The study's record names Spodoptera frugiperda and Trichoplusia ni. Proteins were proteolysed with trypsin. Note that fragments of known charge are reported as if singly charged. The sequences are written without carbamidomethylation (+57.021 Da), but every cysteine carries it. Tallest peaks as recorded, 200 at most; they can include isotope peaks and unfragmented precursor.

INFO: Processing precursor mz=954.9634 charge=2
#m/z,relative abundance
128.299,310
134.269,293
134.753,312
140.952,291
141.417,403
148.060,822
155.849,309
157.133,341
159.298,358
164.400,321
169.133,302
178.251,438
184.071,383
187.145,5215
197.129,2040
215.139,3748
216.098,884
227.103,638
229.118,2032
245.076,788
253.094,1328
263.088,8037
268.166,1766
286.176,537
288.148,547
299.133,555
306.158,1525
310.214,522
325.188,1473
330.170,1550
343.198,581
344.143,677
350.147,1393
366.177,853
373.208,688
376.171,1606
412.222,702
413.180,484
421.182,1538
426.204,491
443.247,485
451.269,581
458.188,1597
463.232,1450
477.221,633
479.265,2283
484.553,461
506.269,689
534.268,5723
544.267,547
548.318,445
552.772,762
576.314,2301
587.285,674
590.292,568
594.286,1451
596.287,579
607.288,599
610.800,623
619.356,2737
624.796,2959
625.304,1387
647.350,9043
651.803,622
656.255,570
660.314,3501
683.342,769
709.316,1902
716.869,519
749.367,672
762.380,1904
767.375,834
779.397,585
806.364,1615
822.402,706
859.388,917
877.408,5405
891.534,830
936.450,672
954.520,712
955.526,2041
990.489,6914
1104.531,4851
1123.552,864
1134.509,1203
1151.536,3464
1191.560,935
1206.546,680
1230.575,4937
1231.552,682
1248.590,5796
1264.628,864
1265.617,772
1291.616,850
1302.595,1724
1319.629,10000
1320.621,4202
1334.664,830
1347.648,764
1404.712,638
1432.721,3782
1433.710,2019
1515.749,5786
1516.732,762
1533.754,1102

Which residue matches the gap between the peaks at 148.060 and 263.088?
For a gap of 115.028, the match is aspartate (D), with residue mass 115.027.

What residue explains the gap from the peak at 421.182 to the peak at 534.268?
With a residue mass of 113.084, leucine or isoleucine (L/I) matches the gap of 113.086.

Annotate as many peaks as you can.
| m/z | ion |
|---|---|
| 148.060 | y1 |
| 263.088 | y2 |
| 376.171 | y3 |
| 477.221 | y4 |
| 306.158 | b3 |
| 421.182 | b4 |
| 534.268 | b5 |
| 647.350 | b6 |
| 762.380 | b7 |
| 877.408 | b8 |
| 990.489 | b9 |
| 1104.531 | b10 |
| 552.772 | b10^2 |
| 1191.560 | b11 |
| 596.287 | b11^2 |
| 1248.590 | b12 |
| 624.796 | b12^2 |
| 1319.629 | b13 |
| 660.314 | b13^2 |
| 1432.721 | b14 |
| 716.869 | b14^2 |
| 1533.754 | b15 |
| 767.375 | b15^2 |
| 245.076 | y2-18 |
| 288.148 | b3-18 |
| 859.388 | b8-18 |
| 587.285 | b11-18^2 |
| 1230.575 | b12-18 |
| 1231.552 | b12-17 |
| 1302.595 | b13-17 |
| 651.803 | b13-17^2 |
| 1515.749 | b15-18 |
| 1516.732 | b15-17 |
| 506.269 | a5 |
| 619.356 | a6 |
| 1404.712 | a14 |
| 187.145 | LT-28 internal |
| 197.129 | LT-18 internal |
| 215.139 | LT internal |
| 216.098 | SGA internal |
| 229.118 | DL internal |
| 253.094 | HD internal |
| 268.166 | ALT-18 internal |
| 286.176 | ALT internal |
| 343.198 | GALT internal |
| 344.143 | IN(+0.98)D internal |
| 350.147 | PHD internal |
| 366.177 | HDL internal |
| 443.247 | LTID internal |
| 458.188 | N(+0.98)DIN internal |
| 463.232 | PHDL internal |
| 479.265 | HDLI internal |
| 576.314 | PHDLI internal |

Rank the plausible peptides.
APHDLIN(+0.98)DINSGALTIDE (prob. 99%)

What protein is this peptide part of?
Large ribosomal subunit protein uL11 (LOC113505482, A0A7E5WT84, Trichoplusia ni), residues 147 to 164.

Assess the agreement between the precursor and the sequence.
By calculation the m/z is 954.9629, which means an error of +0.5 ppm.